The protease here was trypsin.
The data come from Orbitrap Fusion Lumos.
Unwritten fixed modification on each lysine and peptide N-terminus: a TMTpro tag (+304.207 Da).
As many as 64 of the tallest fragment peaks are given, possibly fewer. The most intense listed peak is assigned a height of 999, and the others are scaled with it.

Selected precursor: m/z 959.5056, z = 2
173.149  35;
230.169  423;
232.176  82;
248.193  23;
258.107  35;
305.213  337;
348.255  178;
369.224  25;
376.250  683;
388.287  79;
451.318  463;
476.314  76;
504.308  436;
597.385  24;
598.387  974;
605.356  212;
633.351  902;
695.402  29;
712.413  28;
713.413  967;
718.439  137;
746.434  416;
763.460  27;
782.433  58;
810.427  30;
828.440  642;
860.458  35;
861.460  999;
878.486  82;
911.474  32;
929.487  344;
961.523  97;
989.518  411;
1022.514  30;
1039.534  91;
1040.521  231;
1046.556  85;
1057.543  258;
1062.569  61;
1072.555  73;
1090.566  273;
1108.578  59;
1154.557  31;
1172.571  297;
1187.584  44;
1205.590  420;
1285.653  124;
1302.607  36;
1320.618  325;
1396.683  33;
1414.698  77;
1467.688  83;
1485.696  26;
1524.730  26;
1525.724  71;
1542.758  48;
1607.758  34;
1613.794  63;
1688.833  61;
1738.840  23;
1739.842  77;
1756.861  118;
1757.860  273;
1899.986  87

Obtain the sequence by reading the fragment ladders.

The neutral mass calculated from the precursor m/z 959.5056 and charge 2+ is 1916.997 Da.

The y series goes from the C-terminus, and its starting value is water plus a proton (19.018):
y1 451.318: +432.300 = K(+304.21)
y2 598.387: +147.069 = F
y3 713.413: +115.026 = D
y4 828.440: +115.027 = a mass that would fit D
y5 929.487: +101.047 = T
y6 1057.543: +128.056 = Q
y7 1172.571: +115.028 = D
y8 1285.653: +113.082 = L/I
y9 1414.698: +129.045 = E
y10 1542.758: +128.060 = Q
Final y -> MH+: 375.25 = A with the terminal +304.21

b ladder, starting at 1.007 for a proton, read from the N-terminus:
b1 376.250: +375.243 = A with the terminal +304.21
b2 504.308: +128.058 = Q
b3 633.351: +129.043 = E
b4 746.434: +113.083 = L/I
b5 861.460: +115.026 = D
b6 989.518: +128.058 = Q
b7 1090.566: +101.048 = T
b8 1205.590: +115.024 = a mass that would fit D
b9 1320.618: +115.028 = D
b10 1467.688: +147.070 = F
MH+ minus water minus the last b ion: 432.31 = K(+304.21)

Together the steps give AQELDQT[115.024]DFK, with each open stretch written as its mass. Mass does not tell L from I, so L stands for either.

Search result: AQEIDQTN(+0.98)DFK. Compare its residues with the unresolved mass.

The gap of 115.024 is N(+0.98), calculated 115.027.
Whole peptide: calculated 1916.998 Da, measured 1916.997.

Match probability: 0.99
Labelled peaks:
QE internal: 258.107
tag ion: 305.213
a1: 348.255
b1: 376.250
y1: 451.318
a2: 476.314
b2: 504.308
y2: 598.387
a3: 605.356
b3: 633.351
y3-H2O: 695.402
y3: 713.413
a4: 718.439
b4: 746.434
y4-H2O: 810.427
y4: 828.440
b5: 861.460
y5-H2O: 911.474
y5: 929.487
a6: 961.523
b6: 989.518
y6-H2O: 1039.534
y6-NH3: 1040.521
y6: 1057.543
a7: 1062.569
b7-H2O: 1072.555
b7: 1090.566
y7-H2O: 1154.557
y7: 1172.571
b8-H2O: 1187.584
b8: 1205.590
y8: 1285.653
b9-H2O: 1302.607
b9: 1320.618
y9-H2O: 1396.683
y9: 1414.698
b10: 1467.688
y10-NH3: 1525.724
y10: 1542.758